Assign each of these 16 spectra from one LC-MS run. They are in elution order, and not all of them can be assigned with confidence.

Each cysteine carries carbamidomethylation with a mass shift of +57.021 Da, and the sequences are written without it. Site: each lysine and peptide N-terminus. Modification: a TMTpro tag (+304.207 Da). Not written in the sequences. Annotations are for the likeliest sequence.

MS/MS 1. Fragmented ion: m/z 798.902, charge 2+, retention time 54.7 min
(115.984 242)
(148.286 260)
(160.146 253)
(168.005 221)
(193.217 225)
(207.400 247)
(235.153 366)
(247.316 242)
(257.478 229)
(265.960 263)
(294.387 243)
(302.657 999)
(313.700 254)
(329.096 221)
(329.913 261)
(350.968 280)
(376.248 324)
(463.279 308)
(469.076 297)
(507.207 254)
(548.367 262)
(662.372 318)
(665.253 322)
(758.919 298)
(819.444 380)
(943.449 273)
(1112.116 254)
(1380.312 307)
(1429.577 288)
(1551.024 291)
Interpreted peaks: b1 at 376.248, b2 at 463.279, b4 at 662.372
Rank 1: ASAQSS[+79.9663]TEK
Reliability: low
Competing matches: ASAQS[+79.9663]STEK - very low; ASAQSST[+79.9663]EK - very low
The doubt is over which residue is modified.
Taxon: Homo sapiens
Observed mass: 1595.789 Da

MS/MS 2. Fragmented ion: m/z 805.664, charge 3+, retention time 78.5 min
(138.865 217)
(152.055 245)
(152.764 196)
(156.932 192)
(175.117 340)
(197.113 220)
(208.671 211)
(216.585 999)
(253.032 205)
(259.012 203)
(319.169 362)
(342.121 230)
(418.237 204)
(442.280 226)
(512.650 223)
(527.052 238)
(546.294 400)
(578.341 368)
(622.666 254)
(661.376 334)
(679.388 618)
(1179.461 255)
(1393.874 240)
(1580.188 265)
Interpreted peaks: y1 at 175.117, y3 at 319.169, y4 at 418.237, y6 at 546.294, b3 at 578.341, b4 at 679.388, b4-H2O at 661.376
Rank 1: SVSTPS[+79.9663]EAGSQDS[+79.9663]GDGAVGSR
Reliability: low
Competing matches: SVSTPS[+79.9663]EAGS[+79.9663]QDSGDGAVGSR - very low; SVSTPSEAGS[+79.9663]QDS[+79.9663]GDGAVGSR - very low
The doubt is over which residue is modified.
Taxon: Homo sapiens
Observed mass: 2413.970 Da

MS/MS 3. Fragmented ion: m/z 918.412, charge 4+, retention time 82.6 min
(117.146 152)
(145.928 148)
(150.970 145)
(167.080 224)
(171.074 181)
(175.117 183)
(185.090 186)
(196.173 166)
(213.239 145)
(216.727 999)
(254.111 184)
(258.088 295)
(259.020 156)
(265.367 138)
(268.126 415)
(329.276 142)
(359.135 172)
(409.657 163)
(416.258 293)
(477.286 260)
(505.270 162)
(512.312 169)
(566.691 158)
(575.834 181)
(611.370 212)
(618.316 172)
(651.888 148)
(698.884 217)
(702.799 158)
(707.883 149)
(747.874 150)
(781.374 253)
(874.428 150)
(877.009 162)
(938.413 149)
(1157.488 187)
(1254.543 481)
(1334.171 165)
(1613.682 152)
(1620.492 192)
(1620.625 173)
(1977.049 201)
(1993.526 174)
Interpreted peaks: y1 at 175.117, y3 at 416.258, y5 at 618.316, y6 at 781.374, y10 at 1157.488, y11 at 1254.543, b3-H3PO4 2+ at 477.286, b8-H3PO4 2+ at 707.883, b8-H2O 2+ at 747.874, int PCT at 359.135
Rank 1: M[+15.9949]KS[+79.9663]SSSVTTSETQPCTPSSSDYSDLQR
Reliability: very low
Competing matches: M[+15.9949]KSSSSVTTSETQPCT[+79.9663]PSSSDYSDLQR - very low; M[+15.9949]KSSSS[+79.9663]VTTSETQPCTPSSSDYSDLQR - very low; M[+15.9949]KSSS[+79.9663]SVTTSETQPCTPSSSDYSDLQR - very low
The doubt is over which residue is modified.
Observed mass: 3669.619 Da

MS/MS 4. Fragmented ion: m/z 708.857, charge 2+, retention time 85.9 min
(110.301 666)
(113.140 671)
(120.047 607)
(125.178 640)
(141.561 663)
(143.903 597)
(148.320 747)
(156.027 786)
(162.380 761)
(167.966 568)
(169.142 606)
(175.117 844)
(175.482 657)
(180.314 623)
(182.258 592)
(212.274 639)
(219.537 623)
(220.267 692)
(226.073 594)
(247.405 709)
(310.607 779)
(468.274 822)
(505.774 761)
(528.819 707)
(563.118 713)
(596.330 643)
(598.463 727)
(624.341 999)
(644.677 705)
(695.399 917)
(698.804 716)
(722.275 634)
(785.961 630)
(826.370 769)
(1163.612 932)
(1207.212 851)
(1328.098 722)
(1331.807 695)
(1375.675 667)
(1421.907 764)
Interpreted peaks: y1 at 175.117, b1 at 468.274, b2 at 596.330, b3 at 695.399, y6-H3PO4 at 624.341
Rank 1: YQVPS[+79.9663]PSVR
Reliability: low
Competing matches: YQVPSPS[+79.9663]VR - very low
The doubt is over which residue is modified.
Taxon: Homo sapiens
Observed mass: 1415.699 Da

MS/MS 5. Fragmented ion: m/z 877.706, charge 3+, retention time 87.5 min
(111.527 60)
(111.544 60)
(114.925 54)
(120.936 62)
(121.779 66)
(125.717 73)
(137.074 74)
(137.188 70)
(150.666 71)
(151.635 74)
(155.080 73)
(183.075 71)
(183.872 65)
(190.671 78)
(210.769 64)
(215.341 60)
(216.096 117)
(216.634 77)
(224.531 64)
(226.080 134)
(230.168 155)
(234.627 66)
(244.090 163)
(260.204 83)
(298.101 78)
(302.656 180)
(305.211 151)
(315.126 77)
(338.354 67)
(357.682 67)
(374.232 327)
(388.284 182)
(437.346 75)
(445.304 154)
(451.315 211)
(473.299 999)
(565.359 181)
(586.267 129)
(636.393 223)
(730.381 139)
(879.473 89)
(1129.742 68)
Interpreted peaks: y1 at 451.315, y2 at 565.359, y3 at 636.393, y5 at 879.473, b2-H3PO4 at 473.299, b4-H3PO4 at 730.381
Rank 1: S[+79.9663]VPCES[+79.9663]NEANEANEANK
Reliability: high
Elemental formula: C88[13C]14H167N25[15N]4O45P2S
Bonds covered: 4 of 16
Taxon: Homo sapiens
Observed mass: 2630.096 Da
Stretches of unproven order: S1-A12, N13-E14

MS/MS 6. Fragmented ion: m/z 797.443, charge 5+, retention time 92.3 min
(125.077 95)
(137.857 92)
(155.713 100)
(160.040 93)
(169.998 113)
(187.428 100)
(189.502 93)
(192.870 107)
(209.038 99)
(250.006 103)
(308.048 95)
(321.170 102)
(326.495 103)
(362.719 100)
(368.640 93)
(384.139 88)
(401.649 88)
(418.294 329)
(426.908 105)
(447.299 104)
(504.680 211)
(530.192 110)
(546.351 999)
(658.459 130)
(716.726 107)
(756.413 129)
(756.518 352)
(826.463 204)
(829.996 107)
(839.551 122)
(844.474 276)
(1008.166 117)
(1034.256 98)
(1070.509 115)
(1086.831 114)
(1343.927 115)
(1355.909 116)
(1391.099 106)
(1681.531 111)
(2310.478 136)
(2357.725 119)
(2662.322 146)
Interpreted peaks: y3 2+ at 658.459, y5 2+ at 756.518, y5 3+ at 504.680, b1 at 418.294, b2 at 546.351, b6 at 844.474, b6-H2O at 826.463
Rank 1: LQPGGSLNANTSNTIASTSATT[+79.9663]PVKKK
Reliability: very low
Competing matches: LQPGGSLNANTS[+79.9663]NTIASTSATTPVKKK - very low; LQPGGSLNANTSNTIAS[+79.9663]TSATTPVKKK - very low; LQPGGSLNANTSNTIASTS[+79.9663]ATTPVKKK - very low
The doubt is over which residue is modified.
Observed mass: 3982.179 Da

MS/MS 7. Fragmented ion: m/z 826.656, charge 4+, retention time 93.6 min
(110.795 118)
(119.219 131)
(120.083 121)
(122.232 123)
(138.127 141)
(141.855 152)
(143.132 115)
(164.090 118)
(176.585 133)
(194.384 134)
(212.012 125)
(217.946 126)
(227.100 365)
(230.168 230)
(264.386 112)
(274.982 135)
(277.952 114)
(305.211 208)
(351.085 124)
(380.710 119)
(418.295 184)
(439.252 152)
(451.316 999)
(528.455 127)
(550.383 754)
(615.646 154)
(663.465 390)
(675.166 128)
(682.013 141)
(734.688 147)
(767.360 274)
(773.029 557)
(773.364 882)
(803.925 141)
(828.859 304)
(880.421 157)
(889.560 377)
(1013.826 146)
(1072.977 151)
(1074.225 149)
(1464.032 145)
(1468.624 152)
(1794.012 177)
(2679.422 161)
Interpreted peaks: y1 at 451.316, y2 at 550.383, y3 at 663.465, y5 at 889.560, b1 at 418.295, b14-H3PO4 2+ at 880.421, int PEIV at 439.252, cleaved tag at 305.211
Rank 1: LGADES[+79.9663]EEEGRRGSLSNAGDPEIVK
Reliability: moderate
Competing matches: LGADESEEEGRRGS[+79.9663]LSNAGDPEIVK - very low
The doubt is over which residue is modified.
Taxon: Homo sapiens
Observed mass: 3302.595 Da

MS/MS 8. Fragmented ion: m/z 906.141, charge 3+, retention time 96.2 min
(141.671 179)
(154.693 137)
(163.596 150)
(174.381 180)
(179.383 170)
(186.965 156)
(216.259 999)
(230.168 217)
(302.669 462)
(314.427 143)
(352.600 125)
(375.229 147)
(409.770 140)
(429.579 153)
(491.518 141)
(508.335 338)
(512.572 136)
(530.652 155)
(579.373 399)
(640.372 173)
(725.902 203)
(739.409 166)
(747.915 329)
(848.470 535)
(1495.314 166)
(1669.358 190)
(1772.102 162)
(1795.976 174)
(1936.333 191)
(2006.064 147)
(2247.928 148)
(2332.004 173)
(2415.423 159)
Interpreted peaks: y2 at 508.335, y3 at 579.373, y6 at 848.470, b7-H3PO4 2+ at 640.372, b9-H3PO4 2+ at 747.915
Rank 1: KTSAS[+79.9663]DVTNIYPGDAGK
Reliability: low
Competing matches: KTS[+79.9663]ASDVTNIYPGDAGK - very low; KT[+79.9663]SASDVTNIYPGDAGK - very low; KTSASDVT[+79.9663]NIYPGDAGK - very low
The doubt is over which residue is modified.
Taxon: Homo sapiens
Observed mass: 2715.401 Da

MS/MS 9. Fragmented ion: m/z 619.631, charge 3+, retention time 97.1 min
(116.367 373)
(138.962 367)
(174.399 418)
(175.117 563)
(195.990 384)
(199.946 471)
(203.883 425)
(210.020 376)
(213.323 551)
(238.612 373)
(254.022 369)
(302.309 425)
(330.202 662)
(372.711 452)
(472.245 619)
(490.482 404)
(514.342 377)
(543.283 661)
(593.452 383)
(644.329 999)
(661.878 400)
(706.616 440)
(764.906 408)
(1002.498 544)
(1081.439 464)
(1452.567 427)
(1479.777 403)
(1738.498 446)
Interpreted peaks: y1 at 175.117, y4 at 472.245, y5 at 543.283, y6 at 644.329, b7-H3PO4 at 1002.498
Rank 1: ALS[+79.9663]EGEEITAAPER
Reliability: high
Elemental formula: C69[13C]7H127N18[15N]2O31P
Bonds covered: 4 of 13
Taxon: Homo sapiens
Observed mass: 1855.871 Da
Stretches of unproven order: A1-I8, A11-E13

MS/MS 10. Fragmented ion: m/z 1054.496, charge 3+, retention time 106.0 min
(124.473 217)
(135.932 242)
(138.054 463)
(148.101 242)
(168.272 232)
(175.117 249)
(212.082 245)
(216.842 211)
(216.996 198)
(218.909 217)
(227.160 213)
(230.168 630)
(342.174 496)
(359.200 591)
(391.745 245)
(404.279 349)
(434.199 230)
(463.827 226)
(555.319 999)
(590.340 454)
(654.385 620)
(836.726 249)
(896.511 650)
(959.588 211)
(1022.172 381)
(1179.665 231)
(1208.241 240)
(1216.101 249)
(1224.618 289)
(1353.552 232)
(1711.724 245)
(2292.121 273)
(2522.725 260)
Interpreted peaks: y1 at 175.117, y3 at 359.200, y5 at 555.319, y6 at 654.385, y8 at 896.511, b1 at 404.279, b3 at 590.340, y3-NH3 at 342.174
Rank 1: VADAKGDS[+79.9663]ESEEDEDLEVPVPSR
Reliability: low
Competing matches: VADAKGDSES[+79.9663]EEDEDLEVPVPSR - low
The doubt is over which residue is modified.
Taxon: Homo sapiens
Observed mass: 3160.466 Da

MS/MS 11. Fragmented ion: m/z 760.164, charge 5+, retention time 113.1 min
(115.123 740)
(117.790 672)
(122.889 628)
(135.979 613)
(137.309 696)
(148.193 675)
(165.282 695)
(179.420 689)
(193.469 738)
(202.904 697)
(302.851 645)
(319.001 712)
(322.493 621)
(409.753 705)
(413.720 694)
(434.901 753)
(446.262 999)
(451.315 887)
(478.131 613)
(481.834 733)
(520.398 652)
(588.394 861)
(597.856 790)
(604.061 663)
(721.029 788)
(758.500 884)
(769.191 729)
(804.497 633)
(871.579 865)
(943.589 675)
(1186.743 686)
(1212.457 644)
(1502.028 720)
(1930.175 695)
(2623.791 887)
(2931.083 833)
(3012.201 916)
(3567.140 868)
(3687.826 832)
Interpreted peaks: y1 at 451.315, y5 2+ at 446.262, b3 at 588.394, b5 at 758.500, b6 at 871.579, b9 2+ at 597.856
Rank 1: LGLAVIHGEAQCTELDM[+15.9949]DDGRHS[+79.9663]PPM[+15.9949]VK
Reliability: very low
Competing matches: LGLAVIHGEAQCT[+79.9663]ELDM[+15.9949]DDGRHSPPM[+15.9949]VK - very low
The doubt is over which residue is modified.
Observed mass: 3795.784 Da

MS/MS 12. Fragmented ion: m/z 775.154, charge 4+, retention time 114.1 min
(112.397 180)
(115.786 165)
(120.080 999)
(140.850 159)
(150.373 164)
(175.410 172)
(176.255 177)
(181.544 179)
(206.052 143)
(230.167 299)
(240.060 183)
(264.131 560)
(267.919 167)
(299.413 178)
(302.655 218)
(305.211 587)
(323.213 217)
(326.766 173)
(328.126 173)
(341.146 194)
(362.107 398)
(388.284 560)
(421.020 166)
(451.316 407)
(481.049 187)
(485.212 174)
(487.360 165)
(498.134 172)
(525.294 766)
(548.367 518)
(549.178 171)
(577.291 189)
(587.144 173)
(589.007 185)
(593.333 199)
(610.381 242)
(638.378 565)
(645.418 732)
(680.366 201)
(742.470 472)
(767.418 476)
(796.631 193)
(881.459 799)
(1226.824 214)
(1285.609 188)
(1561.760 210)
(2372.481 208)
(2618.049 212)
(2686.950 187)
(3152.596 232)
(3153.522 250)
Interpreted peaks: y1 at 451.316, y2 at 548.367, y3 at 645.418, y3 2+ at 323.213, y4 at 742.470, b2 at 525.294, b3 at 638.378, b4 at 767.418, b5 at 881.459, a3 at 610.381, int PPS[+79.9663] at 362.107, int CK at 593.333, int SCK at 680.366, imm F at 120.080, cleaved tag at 305.211
Rank 1: YGIENFTSVSCKPPS[+79.9663]PPPK
Reliability: low
Competing matches: YGIENFTS[+79.9663]VSCKPPSPPPK - very low; YGIENFTSVS[+79.9663]CKPPSPPPK - very low; YGIENFT[+79.9663]SVSCKPPSPPPK - very low
The doubt is over which residue is modified.
Taxon: Homo sapiens
Observed mass: 3096.587 Da

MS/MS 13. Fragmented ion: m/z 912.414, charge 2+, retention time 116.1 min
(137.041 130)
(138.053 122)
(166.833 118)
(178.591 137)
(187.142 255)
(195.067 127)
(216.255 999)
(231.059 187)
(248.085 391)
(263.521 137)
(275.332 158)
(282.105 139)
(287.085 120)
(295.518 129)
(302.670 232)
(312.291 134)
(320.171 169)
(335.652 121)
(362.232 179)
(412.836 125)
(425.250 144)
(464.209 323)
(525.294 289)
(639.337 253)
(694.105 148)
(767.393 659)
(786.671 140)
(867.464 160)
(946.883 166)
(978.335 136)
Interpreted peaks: y2 at 248.085, b1 at 362.232, b2 at 525.294, b3 at 639.337, b4 at 767.393, y2-NH3 at 231.059
Rank 1: GYNQVT[+79.9663]SEVTLND
Reliability: low
Competing matches: GYNQVTS[+79.9663]EVTLND - low; GYNQVTSEVT[+79.9663]LND - very low
The doubt is over which residue is modified.
Taxon: Homo sapiens
Observed mass: 1822.813 Da

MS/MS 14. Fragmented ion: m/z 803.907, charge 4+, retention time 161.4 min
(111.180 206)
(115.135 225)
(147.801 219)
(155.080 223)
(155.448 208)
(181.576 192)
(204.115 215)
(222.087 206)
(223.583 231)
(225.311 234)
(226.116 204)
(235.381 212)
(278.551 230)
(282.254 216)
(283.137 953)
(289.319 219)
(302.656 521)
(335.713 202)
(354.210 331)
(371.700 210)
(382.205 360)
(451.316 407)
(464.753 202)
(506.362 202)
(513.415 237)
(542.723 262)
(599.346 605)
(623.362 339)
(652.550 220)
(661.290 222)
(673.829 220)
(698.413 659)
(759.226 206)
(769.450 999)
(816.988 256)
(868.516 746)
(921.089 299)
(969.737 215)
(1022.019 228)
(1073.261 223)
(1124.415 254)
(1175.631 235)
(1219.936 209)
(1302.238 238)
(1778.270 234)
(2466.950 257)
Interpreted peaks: y1 at 451.316, y3 at 623.362, b2 at 599.346, b3 at 698.413, b4 at 769.450, b5 at 868.516, int PGQ at 283.137, int VPGQ at 382.205
Rank 1: FFVAVPGQVIS[+79.9663]PQSSSSGTDLTGDK
Reliability: low
Competing matches: FFVAVPGQVISPQSSSSGTDLT[+79.9663]GDK - very low; FFVAVPGQVISPQSSSS[+79.9663]GTDLTGDK - very low; FFVAVPGQVISPQSSS[+79.9663]SGTDLTGDK - very low
The doubt is over which residue is modified.
Observed mass: 3211.599 Da

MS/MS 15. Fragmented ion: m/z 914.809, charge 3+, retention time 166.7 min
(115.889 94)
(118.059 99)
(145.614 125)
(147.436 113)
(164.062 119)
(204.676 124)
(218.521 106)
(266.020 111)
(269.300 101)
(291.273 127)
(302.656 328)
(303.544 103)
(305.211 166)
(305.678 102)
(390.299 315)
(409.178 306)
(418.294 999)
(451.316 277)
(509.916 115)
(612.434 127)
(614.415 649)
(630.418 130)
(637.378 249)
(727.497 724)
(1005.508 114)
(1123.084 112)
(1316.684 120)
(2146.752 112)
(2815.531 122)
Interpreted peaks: y1 at 451.316, y3 at 637.378, b1 at 418.294, b3 at 614.415, b4 at 727.497, a1 at 390.299, cleaved tag at 305.211
Rank 1: LPVIPGS[+79.9663]NAVFYTTNFGEK
Reliability: low
Competing matches: LPVIPGSNAVFY[+79.9663]TTNFGEK - very low; LPVIPGSNAVFYTT[+79.9663]NFGEK - very low; LPVIPGSNAVFYT[+79.9663]TNFGEK - very low
The doubt is over which residue is modified.
Taxon: Homo sapiens
Observed mass: 2741.405 Da

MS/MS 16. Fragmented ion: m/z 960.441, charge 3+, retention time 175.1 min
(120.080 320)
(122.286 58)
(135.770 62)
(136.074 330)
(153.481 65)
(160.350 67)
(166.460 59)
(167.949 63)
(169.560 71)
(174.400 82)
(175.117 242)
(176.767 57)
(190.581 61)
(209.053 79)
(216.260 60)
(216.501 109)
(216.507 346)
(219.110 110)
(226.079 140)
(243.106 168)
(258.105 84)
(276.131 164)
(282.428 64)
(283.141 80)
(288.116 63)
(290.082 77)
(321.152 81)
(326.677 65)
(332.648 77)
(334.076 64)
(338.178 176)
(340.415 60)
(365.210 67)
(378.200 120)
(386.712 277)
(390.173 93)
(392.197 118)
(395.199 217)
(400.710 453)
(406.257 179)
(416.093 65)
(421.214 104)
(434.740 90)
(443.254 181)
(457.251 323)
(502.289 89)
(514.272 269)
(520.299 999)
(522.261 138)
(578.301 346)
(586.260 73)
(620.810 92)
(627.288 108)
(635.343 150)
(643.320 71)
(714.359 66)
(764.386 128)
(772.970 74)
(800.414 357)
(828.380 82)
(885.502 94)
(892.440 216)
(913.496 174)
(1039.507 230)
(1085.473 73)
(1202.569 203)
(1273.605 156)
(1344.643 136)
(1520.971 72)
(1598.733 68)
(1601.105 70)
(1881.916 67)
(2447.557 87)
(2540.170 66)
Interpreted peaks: y1 at 175.117, y2 at 338.178, y4 at 586.260, y6 at 828.380, b1 at 406.257, b2 at 520.299, y2-NH3 at 321.152, y3-CH4SO at 421.214, y4-CH4SO at 522.261, y5-CH4SO at 635.343, y6-CH4SO at 764.386, y7-CH4SO at 892.440, y8-CH4SO at 1039.507, y9-CH4SO at 1202.569, y10-CH4SO at 1273.605, y11-CH4SO at 1344.643, b2-H2O at 502.289, b5-H3PO4 at 800.414, b6-H3PO4 at 913.496, int NQF at 390.173, imm F at 120.080, imm Y at 136.074
Rank 1: TNPS[+79.9663]NINQFAAAYFQELTM[+15.9949]YR
Reliability: high
Elemental formula: C119[13C]7H189N30[15N]2O41PS
Bonds covered: 6 of 20
Taxon: Homo sapiens
Observed mass: 2878.301 Da
Stretches of unproven order: P3-Q15, E16-L17, T18-M19

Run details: Origin (species): Homo sapiens. Sonication, trypsin digestion (S-trap), TMTpro labelling with global internal standard, Fe(III)-NTA phosphopeptide enrichment, high-pH fractionation, nanoLC (180 min gradient) on Q Exactive HF-X. Proteolysis: trypsin. Which fragmentation method? HCD.